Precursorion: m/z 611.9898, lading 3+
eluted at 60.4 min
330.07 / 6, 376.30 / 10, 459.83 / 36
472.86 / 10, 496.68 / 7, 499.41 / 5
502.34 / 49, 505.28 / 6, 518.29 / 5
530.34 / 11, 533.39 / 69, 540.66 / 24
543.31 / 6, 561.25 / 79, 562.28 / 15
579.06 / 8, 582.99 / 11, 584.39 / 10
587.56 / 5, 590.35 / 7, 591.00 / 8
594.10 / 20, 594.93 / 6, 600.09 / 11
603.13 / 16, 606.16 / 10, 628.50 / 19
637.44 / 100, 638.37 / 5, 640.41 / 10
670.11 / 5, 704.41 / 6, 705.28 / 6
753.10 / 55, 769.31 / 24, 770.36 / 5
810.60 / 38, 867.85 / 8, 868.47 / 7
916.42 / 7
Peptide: VDDPQDVFK(+229.16)PTTSR - 99%
Monoisotopic mass: 1832.9471 Da
Precursor error: +0.2 ppm
Share of listed intensity explained: 80%
Bonds covered: 9 of 13
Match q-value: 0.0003
Taxon: Homo sapiens
Neutral mass: 1832.948 Da
Order taken from the database: P10-R14
Ion assignments: 330.07 is b3; 376.30 is b7-H2O++; 459.83 is y6++; 502.34 is y11+++; 533.39 is y7++; 540.66 is y12+++; 543.31 is y5-H2O; 561.25 is y5; 562.28 is y5 isotope; 579.06 is y13+++; 582.99 is y8++; 606.16 is prec-H2O+++; 628.50 is b9-H2O++; 637.44 is b9++; 640.41 is y9++; 670.11 is b6; 704.41 is y10++; 753.10 is y11++; 769.31 is b7; 770.36 is b7 isotope; 810.60 is y12++; 867.85 is y13++; 916.42 is b8

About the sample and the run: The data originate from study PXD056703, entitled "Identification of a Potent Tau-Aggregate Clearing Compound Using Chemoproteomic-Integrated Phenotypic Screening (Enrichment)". Sample organism: Homo sapiens. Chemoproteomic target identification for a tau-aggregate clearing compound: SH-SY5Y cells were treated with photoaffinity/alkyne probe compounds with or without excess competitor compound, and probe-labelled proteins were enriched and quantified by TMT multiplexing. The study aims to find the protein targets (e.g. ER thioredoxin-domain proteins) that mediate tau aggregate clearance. Conditions of this sample: strain: SH-SY5Y; material: cell lysate; extract: streptavidin enrichment of probe-labelled proteins. Digestion protease: trypsin. Peptides were fragmented with CID and the spectra were recorded on Orbitrap Fusion Lumos. Low-resolution MS/MS; allow 0.5 m/z on fragment masses.